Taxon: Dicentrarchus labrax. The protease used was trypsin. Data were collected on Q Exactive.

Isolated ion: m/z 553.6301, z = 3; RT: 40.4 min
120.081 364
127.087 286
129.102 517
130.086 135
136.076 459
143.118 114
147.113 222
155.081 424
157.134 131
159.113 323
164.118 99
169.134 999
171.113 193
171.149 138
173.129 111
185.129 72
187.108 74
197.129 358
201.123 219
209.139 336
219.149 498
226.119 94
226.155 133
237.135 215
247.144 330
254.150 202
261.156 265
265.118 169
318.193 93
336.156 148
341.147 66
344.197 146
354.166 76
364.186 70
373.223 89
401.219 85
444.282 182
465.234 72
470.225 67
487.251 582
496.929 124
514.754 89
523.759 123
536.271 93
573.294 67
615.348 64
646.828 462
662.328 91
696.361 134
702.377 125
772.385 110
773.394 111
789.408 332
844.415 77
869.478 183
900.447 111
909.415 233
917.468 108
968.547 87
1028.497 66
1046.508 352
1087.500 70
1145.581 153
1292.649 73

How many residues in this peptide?
It has 15 residues.

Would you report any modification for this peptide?
The answer is no.

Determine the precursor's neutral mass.
1657.868 Da, which is the difference m/z − 1.00728 multiplied by 3.

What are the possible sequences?
- IGPVFVEQSSKPENK, 0.99

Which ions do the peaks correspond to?
120.081 (imm. F) | 129.102 (y1-H2O+) | 130.086 (y1-NH3+) | 143.118 (a2+) | 147.113 (y1+) | 171.113 (b2+) | 254.150 (internal GPV) | 261.156 (y2+) | 341.147 (internal PEN) | 344.197 (internal PVF) | 401.219 (internal GPVF) | 470.225 (y4-NH3+) | 487.251 (y4+) | 496.929 (y13+++) | 514.754 (y9-H2O++) | 523.759 (y9++) | 573.294 (y10++) | 615.348 (y5+) | 646.828 (y11++) | 696.361 (y12++) | 702.377 (y6+) | 772.385 (y7-NH3+) | 773.394 (y14++) | 789.408 (y7+) | 900.447 (y8-NH3+) | 917.468 (y8+) | 1028.497 (y9-H2O+) | 1046.508 (y9+) | 1145.581 (y10+) | 1292.649 (y11+)